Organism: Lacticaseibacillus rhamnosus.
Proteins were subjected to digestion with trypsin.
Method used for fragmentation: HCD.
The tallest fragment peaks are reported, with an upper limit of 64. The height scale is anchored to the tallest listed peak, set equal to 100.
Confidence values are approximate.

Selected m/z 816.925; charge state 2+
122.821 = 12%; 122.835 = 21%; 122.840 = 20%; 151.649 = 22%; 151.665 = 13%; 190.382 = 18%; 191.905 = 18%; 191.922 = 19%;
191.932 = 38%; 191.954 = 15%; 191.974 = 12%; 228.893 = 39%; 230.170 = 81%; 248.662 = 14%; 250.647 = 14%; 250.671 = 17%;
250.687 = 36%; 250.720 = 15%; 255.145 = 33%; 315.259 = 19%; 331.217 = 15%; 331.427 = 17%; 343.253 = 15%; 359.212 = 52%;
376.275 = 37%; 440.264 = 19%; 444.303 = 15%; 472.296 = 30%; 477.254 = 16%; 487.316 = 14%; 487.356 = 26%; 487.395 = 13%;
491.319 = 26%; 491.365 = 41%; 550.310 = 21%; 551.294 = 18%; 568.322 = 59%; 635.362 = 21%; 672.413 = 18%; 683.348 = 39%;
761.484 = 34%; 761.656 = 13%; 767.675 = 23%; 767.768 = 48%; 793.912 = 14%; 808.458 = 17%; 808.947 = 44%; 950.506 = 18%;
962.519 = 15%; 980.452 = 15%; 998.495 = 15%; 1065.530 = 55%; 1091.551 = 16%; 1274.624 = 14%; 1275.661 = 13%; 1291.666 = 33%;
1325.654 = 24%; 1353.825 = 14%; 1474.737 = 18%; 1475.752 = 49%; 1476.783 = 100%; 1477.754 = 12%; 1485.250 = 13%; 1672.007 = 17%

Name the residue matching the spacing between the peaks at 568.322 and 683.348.
Peak-to-peak difference 115.026; matches aspartate (D), residue mass 115.027.

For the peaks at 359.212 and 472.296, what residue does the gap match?
The residue matching the gap of 113.084 is leucine or isoleucine (L/I), residue mass 113.084.

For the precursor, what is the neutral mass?
In daltons, 1631.835, from (m/z − 1.00728) × 2.

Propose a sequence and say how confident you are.
(tmt)-EIYTVDDQPAPR (secure, 99%)

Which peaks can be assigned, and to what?
230.170: intact tag | 255.145: y2-NH3 | 331.217: a1 | 359.212: b1 | 440.264: y4 | 444.303: a2 | 472.296: b2 | 551.294: y5-NH3 | 568.322: y5 | 635.362: b3 | 683.348: y6 | 950.506: b6 | 998.495: y9 | 1065.530: b7 | 1274.624: y11

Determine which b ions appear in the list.
b1, b2, b3, b6 and b7.

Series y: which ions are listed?
y4, y5, y6, y9 and y11.